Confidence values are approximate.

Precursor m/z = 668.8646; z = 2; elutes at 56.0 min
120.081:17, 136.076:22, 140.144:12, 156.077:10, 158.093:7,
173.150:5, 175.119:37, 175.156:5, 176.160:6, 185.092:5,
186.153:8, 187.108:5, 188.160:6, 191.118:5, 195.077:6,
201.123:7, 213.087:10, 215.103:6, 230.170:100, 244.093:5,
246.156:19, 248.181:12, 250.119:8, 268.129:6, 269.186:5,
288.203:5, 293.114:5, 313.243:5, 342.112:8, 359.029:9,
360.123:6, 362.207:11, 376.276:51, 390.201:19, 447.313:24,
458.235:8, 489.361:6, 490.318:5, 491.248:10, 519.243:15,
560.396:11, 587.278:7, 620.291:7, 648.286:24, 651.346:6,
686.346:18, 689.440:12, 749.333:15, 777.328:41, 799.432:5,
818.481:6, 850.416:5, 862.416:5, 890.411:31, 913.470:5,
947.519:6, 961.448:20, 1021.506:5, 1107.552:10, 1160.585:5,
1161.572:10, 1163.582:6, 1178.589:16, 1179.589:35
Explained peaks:
| m/z | ion |
|---|---|
| 376.276 | y1 |
| 447.313 | y2 |
| 560.396 | y3 |
| 689.440 | y4 |
| 818.481 | y5 |
| 947.519 | y6 |
| 390.201 | b1 |
| 519.243 | b2 |
| 648.286 | b3 |
| 777.328 | b4 |
| 890.411 | b5 |
| 961.448 | b6 |
| 362.207 | a1 |
| 491.248 | a2 |
| 620.291 | a3 |
| 749.333 | a4 |
| 862.416 | a5 |
| 230.170 | whole tag |
Rank 1: (tmt)-C(cam)EEELAK(tmt)
Certainty: 0.99
PTMs: a TMT 6/10/11-plex tag on the N-terminus, carbamidomethylation on C1 and a TMT 6/10/11-plex tag on K7
Calculated mass: 1335.7110 Da
Precursor error: +2.7 ppm
Organism: Mus musculus
Observed mass: 1335.715 Da
Stretches of unproven order: none

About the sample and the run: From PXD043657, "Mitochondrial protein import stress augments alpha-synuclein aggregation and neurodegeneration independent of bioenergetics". Species of origin: Mus musculus. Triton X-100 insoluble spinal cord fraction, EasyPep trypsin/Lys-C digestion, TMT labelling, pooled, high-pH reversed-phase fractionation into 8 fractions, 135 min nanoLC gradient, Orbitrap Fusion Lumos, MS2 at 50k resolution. Conditions of this sample: material: spinal cord, Triton X-100 insoluble fraction; extract: 0.5% Triton X-100 insoluble fraction. Digested with trypsin. Acquisition instrument: Orbitrap Fusion Lumos.